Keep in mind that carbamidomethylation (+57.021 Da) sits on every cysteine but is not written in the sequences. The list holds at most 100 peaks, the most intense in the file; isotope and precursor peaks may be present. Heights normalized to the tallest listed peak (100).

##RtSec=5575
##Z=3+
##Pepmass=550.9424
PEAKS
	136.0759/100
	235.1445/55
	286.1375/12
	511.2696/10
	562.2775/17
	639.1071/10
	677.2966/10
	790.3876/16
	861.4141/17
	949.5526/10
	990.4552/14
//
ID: YVDGILEALDYSHR
Match confidence: good
Modified residues: none
Calculated mass: 1649.8049 Da
Mass error: +0.3 ppm
Explained intensity: 89%
Cleavages seen: 4 of 13
Order taken from the database: Y1-L6, A8-L9, Y11-R14
Fragment annotation:
562.2775: y4
677.2966: y5
861.4141: y7
990.4552: y8
790.3876: b7
235.1445: a2
286.1375: DGI internal
136.0759: immonium Y

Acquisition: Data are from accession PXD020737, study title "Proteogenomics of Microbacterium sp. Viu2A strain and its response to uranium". The sample is from Microbacterium sp. Sample details: strain: Viu2A. Proteins were digested with trypsin. The mass spectrometer was Q Exactive HF.